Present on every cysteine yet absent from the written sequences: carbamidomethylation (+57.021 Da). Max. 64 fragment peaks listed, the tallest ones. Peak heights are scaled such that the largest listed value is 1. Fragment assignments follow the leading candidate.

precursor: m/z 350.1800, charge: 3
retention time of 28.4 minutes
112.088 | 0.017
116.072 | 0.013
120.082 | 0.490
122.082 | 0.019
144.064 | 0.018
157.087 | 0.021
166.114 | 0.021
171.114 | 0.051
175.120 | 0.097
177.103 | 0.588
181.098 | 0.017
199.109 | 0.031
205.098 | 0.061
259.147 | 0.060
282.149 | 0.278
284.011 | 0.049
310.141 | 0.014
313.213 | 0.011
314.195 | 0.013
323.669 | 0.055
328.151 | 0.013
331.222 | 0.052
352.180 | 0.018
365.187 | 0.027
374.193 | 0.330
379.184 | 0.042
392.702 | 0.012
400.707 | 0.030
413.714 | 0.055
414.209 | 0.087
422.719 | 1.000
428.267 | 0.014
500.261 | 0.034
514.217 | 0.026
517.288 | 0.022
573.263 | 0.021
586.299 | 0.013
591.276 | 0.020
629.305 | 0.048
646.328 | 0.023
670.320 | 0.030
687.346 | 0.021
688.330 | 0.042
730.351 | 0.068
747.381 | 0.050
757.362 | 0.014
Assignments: immonium R-NH3 112.088 | immonium F 120.082 | y2++ 166.114 | PT-CO internal 171.114 | y1 175.120 | a2 177.103 | PT-H2O internal 181.098 | PT internal 199.109 | b2 205.098 | y4++ 259.147 | y7+++ 282.149 | PTE-H2O internal 310.141 | y2-H2O 313.213 | y2-NH3 314.195 | y5++ 323.669 | PTE internal 328.151 | y2 331.222 | y6-H2O++ 365.187 | y6++ 374.193 | y7-H2O++ 413.714 | y7-NH3++ 414.209 | y7++ 422.719 | y4-NH3 500.261 | PTEGE internal 514.217 | y4 517.288 | y5-NH3 629.305 | y5 646.328 | PTEGER internal 670.320 | y6-NH3 730.351 | y6 747.381
Best candidate: GFPTEGERR (confident, 99%)
Modified residues: none | Monoisotopic mass: 1047.5098 Da | Share of listed intensity explained: 91% | Taxon: Homo sapiens | Precursor neutral mass: 1047.518 Da

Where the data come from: Biological source: Homo sapiens. Digested with trypsin. Fragmented by HCD.